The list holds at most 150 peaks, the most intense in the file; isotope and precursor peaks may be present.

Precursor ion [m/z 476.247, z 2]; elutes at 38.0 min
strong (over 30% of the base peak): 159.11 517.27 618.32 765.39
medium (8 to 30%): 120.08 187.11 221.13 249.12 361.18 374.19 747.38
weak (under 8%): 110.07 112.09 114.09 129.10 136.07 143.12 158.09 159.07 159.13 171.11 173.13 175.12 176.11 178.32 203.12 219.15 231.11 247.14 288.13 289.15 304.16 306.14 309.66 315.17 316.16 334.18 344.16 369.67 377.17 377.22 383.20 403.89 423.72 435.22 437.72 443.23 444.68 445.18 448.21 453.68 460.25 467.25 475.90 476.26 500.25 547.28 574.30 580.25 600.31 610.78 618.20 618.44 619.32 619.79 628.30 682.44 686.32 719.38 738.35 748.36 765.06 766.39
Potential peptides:
- SVFTGVGER (0.99)
Modifications: none; Elemental formula: C41H66N12O14; Theoretical neutral mass: 950.4821 Da; Explained intensity: 88%; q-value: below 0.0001; Precursor neutral mass: 950.479 Da; Specificity: one end was not made by the enzyme; Order taken from the database: S1-V2
Peaks accounted for:
- y1 +R, 175.12
- y2 +E, 304.16
- y3 +G, 361.18
- y4 +V, 460.25
- y5 +G, 517.27
- y6 +T, 618.32
- y6 2+, 309.66
- y7 +F, 765.39
- y7 2+, 383.20
- b2 +SV, 187.11
- b3 +F, 334.18
- b4 +T, 435.22
- y1-NH3, 158.09
- y3-NH3, 344.16
- y5-NH3, 500.25
- y6-H2O, 600.31
- y7-H2O, 747.38
- y7-NH3, 748.36
- y7-H2O 2+, 374.19
- y8-H2O 2+, 423.72
- b3-H2O, 316.16
- a2, 159.11
- prec-H2O 2+, 467.25
- int FT-CO, 221.13
- int FT-H2O, 231.11
- int FT, 249.12
- int FTG-H2O, 288.13
- int FTG, 306.14
- imm(R-NH3), 112.09
- imm(F), 120.08
- y7 iso1, 766.39

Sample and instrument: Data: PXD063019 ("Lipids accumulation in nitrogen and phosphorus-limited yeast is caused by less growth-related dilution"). The study's record names Yarrowia lipolytica and Rhodotorula toruloides. Conditions of this sample: strain: IFO0880; material: cells; method: label-free data-dependent acquisition, Orbitrap Fusion Lumos. Proteins were digested with trypsin. Ions fragmented via HCD.